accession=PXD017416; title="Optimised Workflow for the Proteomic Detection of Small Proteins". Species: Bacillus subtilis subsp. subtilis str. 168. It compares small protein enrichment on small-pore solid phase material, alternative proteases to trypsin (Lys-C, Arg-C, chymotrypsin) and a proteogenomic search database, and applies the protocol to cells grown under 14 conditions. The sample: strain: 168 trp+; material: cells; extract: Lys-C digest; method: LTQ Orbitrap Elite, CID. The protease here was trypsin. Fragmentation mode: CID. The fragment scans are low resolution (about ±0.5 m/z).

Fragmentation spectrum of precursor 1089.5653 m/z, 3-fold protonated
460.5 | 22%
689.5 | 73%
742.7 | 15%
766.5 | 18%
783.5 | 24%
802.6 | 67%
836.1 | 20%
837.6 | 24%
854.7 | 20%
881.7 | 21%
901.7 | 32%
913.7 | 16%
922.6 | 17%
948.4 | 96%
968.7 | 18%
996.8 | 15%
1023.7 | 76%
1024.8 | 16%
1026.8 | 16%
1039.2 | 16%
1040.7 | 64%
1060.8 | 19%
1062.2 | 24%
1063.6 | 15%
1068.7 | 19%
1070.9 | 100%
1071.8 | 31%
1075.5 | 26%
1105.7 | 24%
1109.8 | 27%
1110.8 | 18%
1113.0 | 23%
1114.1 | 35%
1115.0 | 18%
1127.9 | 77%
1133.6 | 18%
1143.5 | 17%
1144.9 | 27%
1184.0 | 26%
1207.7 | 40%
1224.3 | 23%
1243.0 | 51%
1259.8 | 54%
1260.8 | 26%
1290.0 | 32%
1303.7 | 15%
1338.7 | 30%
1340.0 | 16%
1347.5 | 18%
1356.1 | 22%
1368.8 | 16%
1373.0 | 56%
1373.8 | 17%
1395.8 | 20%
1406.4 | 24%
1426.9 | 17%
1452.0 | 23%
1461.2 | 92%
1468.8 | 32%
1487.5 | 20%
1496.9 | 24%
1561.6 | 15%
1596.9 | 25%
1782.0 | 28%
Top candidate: (cam)-GQGIQLEAWSPLMQGQLLDNEVLTQIAEK (long shot) or GQGIQLE(cam)AWSPLMQGQLLDNEVLTQIAEK (long shot)
Localization is not certain.
Neutral mass: 3265.674 Da
Labelled peaks (first sequence): 1070.9 -> y19++ | 948.4 -> b17++ | 1461.2 -> b26++ | 689.5 -> y6+ | 802.6 -> y7+ | 1040.7 -> b9+ | 1373.0 -> y12+ | 1259.8 -> y11+ | 1243.0 -> y22++ | 1114.1 -> y20++ | 1290.0 -> b23++ | 901.7 -> y8+ | 1468.8 -> b13+ | 1782.0 -> b16+ | 1184.0 -> b21++ | 1260.8 -> y11+ M+1 | 1596.9 -> b14+ | 837.6 -> b8-NH3+ | 783.5 -> b7+ | 1224.3 -> b22-H2O++ | 1452.0 -> b26-H2O++ | 460.5 -> y4+ | 836.1 -> y15++ | 854.7 -> b8+ | 1487.5 -> b27-H2O++ | 766.5 -> b7-NH3+